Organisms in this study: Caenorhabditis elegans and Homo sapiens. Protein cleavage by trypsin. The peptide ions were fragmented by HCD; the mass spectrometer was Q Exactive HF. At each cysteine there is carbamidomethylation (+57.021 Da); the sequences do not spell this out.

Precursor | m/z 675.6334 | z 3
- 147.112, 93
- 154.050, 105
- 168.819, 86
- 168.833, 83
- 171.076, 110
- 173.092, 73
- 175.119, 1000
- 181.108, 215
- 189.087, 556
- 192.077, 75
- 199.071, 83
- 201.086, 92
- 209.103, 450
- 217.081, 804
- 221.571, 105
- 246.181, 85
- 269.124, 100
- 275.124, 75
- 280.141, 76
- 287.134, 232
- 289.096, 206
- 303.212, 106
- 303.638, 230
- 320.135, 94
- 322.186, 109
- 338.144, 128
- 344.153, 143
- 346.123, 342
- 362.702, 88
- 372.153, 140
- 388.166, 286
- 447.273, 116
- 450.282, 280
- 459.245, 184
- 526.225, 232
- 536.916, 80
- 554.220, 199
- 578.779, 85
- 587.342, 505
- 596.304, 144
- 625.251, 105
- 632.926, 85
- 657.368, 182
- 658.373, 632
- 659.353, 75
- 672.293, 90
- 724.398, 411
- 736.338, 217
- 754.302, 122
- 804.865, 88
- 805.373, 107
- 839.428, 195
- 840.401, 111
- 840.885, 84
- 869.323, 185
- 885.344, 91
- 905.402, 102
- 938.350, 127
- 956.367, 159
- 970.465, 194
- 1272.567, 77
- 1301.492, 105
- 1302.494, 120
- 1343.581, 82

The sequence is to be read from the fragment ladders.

The precursor is at m/z 675.6334, its charge is 3+, and its neutral mass is 2023.878 Da.

y-ion ladder, read starting at the C-terminus, from H2O plus a proton (19.018):
y1 147.112: +128.094 = K
y2 303.212: +156.100 = R
y3 450.282: +147.070 = F
y4 587.342: +137.060 = H
y5 724.398: +137.056 = H
y6 839.428: +115.030 = D
y7 970.465: +131.037 = M
Difference between MH+ and the last y ion: 1054.42 = a stretch that the mass alone does not identify

In the b series, reading runs from the N-terminus and begins at a proton (1.007):
b2 217.081: +216.074 = a gap that may be D + T, or E + S (this step gives no order)
b3 346.123: +129.042 = E
b5 554.220: +208.097 = a gap that may be A + H (this step gives no order)
b6 625.251: +71.031 = A
b7 754.302: +129.051 = E
b8 869.323: +115.021 = D
b9 956.367: +87.044 = S
b ion 1301.492: +345.125 = a stretch that the mass alone does not identify

Between the cleavages of b 956.367 and y 970.465, by the precursor mass: 99.06 = V

Together the steps give <216.074>E<208.097>AEDSVMDHHFRK, with each open stretch written as its mass.

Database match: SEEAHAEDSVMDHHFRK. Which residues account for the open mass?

The gap of 216.074 is SE, calculated 216.075.
The gap of 208.097 is AH, calculated 208.096.
The whole peptide comes to 2023.881 Da, against 2023.878 measured.

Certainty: secure
Peaks accounted for: {"y1": 147.112, "int(EA-CO)": 173.092, "int(AH-CO)": 181.108, "a2": 189.087, "b2-H2O": 199.071, "int(EA)": 201.086, "int(AH)": 209.103, "b2": 217.081, "int(HH)": 275.124, "int(AHA)": 280.141, "y2": 303.212, "int(EAH-H2O)": 320.135, "int(EAH)": 338.144, "b3": 346.123, "y5^2": 362.702, "y3": 450.282, "a5": 526.225, "b5": 554.220, "y9^2": 578.779, "y4": 587.342, "b6": 625.251, "y5": 724.398, "y12^2": 736.338, "b7": 754.302, "y13^2": 804.865, "y13^2 M+1": 805.373, "y6": 839.428, "y14^2": 840.401, "b8": 869.323, "b9-H2O": 938.350, "b9": 956.367, "y7": 970.465, "b12": 1301.492, "b12 M+1": 1302.494}